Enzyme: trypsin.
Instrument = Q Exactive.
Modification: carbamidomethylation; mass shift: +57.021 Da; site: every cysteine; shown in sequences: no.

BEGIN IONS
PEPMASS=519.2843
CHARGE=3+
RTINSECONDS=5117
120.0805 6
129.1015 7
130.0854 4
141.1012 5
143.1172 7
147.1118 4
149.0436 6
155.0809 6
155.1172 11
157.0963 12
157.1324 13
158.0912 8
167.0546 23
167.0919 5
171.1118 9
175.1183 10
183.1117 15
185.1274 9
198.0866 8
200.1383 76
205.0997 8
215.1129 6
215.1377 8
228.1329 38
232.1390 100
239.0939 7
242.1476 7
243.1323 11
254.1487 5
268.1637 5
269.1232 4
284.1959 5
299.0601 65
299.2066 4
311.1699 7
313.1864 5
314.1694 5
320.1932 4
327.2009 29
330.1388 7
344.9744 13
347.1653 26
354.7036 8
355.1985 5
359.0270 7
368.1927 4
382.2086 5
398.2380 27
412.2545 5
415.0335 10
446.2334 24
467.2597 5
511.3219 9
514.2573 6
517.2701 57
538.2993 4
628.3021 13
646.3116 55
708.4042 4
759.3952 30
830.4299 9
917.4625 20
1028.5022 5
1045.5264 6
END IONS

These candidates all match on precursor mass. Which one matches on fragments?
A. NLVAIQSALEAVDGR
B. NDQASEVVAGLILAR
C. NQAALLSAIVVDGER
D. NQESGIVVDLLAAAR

NLVAIQSALEAVDGR (A). Count of matched b and y ions: 14 for A, 1 for B, 1 for C and 1 for D.

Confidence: high
Peak annotations: {"175.1183": "y1", "232.1390": "y2", "347.1653": "y3", "446.2334": "y4", "517.2701": "y5", "646.3116": "y6", "759.3952": "y7", "830.4299": "y8", "917.4625": "y9", "1045.5264": "y10", "228.1329": "b2", "327.2009": "b3", "398.2380": "b4", "511.3219": "b5", "158.0912": "y1-NH3", "215.1129": "y2-NH3", "330.1388": "y3-NH3", "628.3021": "y6-H2O", "1028.5022": "y10-NH3", "514.2573": "y10-H2O²⁺", "708.4042": "b7-H2O", "200.1383": "a2", "299.2066": "a3", "143.1172": "internal VA-CO", "157.1324": "internal AI-CO", "171.1118": "internal VA", "185.1274": "internal AI", "215.1377": "internal LE-CO", "242.1476": "internal IQ", "243.1323": "internal LE", "284.1959": "internal LVA", "313.1864": "internal AIQ", "314.1694": "internal ALE", "412.2545": "internal VAIQ"}